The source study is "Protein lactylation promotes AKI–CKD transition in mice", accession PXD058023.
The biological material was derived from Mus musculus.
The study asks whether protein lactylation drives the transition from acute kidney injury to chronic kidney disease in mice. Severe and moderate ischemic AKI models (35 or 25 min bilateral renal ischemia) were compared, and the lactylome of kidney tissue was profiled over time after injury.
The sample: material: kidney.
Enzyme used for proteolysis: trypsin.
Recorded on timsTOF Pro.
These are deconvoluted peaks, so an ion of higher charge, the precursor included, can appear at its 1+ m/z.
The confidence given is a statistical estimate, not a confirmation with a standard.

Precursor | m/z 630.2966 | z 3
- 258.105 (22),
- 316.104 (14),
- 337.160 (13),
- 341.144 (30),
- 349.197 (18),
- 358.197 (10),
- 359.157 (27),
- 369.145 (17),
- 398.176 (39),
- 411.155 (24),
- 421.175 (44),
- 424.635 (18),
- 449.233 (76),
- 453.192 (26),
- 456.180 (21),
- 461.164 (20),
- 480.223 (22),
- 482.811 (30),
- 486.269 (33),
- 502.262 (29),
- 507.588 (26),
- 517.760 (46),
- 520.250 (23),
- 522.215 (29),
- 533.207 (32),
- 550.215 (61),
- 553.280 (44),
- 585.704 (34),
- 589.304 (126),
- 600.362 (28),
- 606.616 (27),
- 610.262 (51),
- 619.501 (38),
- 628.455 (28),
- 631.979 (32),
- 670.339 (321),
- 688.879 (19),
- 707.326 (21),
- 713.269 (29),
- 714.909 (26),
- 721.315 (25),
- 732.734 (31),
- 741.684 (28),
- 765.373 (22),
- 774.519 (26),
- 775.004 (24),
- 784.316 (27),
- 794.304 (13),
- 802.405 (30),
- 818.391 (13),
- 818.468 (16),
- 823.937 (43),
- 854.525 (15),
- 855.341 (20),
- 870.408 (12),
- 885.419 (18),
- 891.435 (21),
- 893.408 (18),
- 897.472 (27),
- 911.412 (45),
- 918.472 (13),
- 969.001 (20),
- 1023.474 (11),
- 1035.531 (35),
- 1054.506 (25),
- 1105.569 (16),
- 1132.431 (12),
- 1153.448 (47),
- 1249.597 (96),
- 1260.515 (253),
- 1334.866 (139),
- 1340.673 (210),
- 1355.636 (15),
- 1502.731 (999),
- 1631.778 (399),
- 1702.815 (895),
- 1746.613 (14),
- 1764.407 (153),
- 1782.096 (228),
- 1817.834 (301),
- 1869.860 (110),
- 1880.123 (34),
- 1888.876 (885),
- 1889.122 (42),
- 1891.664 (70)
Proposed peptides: {"ADAEYYAAHK[hydroxyisobutyryl]YATSNK": "90%"}
PTMs: hydroxyisobutyrylation on K10
Elemental formula: C84H121N21O29
Intensity explained: 60%
Bonds covered: 10 of 15
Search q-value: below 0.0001
Organism: Mus musculus
Observed mass: 1887.868 Da
Order taken from the database: K10-A12, T13-K16
Fragment ions: 258.105 [b3]; 369.145 [b4-H2O]; 449.233 [y4]; 456.180 [int. EYY]; 502.262 [y5-H2O]; 517.760 [y8++]; 550.215 [b5]; 553.280 [y9++]; 606.616 [y15+++]; 670.339 [y11++]; 713.269 [b6]; 784.316 [b7]; 855.341 [b8]; 897.472 [y7]; 1105.569 [y9]; 1502.731 [y12]; 1631.778 [y13]; 1702.815 [y14]; 1817.834 [y15]; 1888.876 [parent]